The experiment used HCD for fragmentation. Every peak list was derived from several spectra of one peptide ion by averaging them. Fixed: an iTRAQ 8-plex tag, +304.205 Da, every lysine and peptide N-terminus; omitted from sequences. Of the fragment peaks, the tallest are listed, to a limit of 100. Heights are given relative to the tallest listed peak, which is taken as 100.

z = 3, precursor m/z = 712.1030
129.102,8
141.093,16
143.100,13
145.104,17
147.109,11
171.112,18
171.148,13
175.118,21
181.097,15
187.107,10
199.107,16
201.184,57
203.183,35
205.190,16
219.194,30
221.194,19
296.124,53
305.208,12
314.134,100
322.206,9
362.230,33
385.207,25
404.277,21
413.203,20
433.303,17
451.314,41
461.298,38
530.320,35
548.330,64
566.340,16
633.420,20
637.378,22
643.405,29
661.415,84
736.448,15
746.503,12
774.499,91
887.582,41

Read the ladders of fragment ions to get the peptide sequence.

At charge 3+, a precursor m/z of 712.1030 gives a neutral mass of 2133.287 Da.

y ladder, read from the C-terminal end, beginning with water plus a proton (19.018):
y1 451.314: +432.296 = K(+304.21)
y2 566.340: +115.026 = D
y3 637.378: +71.038 = A
y4 736.448: +99.070 = V
Whole peptide (MH+) minus the last y ion: 1397.85 = residues left unassigned

b series | from N-terminus | start H+ (1.007):
b1 362.230: +361.223 = G with the terminal +304.21
b2 461.298: +99.068 = V
b3 548.330: +87.032 = S
b4 661.415: +113.085 = L/I
b5 774.499: +113.084 = L/I
b6 887.582: +113.083 = L/I

Across the two ladders, b 887.582 to the complement of y 736.448: 511.27 = residues left unassigned

From these steps alone: GVSLLL[511.27]VADK. L is written for L/I.

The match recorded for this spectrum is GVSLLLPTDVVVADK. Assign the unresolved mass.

511.27 = PTDVV (calculated 511.264)
Whole peptide: calculated 2133.287 Da, measured 2133.287.

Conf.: 99%
Labelled peaks:
* 171.112 = internal VA
* 181.097 = internal PT-H2O
* 187.107 = internal VS
* 199.107 = internal PT
* 296.124 = internal PTD-H2O
* 305.208 = intact tag
* 314.134 = internal PTD
* 362.230 = b1
* 385.207 = internal VVAD
* 413.203 = internal PTDV
* 433.303 = a2
* 451.314 = y1
* 461.298 = b2
* 530.320 = b3-H2O
* 548.330 = b3
* 566.340 = y2
* 633.420 = a4
* 637.378 = y3
* 643.405 = b4-H2O
* 661.415 = b4
* 736.448 = y4
* 746.503 = a5
* 774.499 = b5
* 887.582 = b6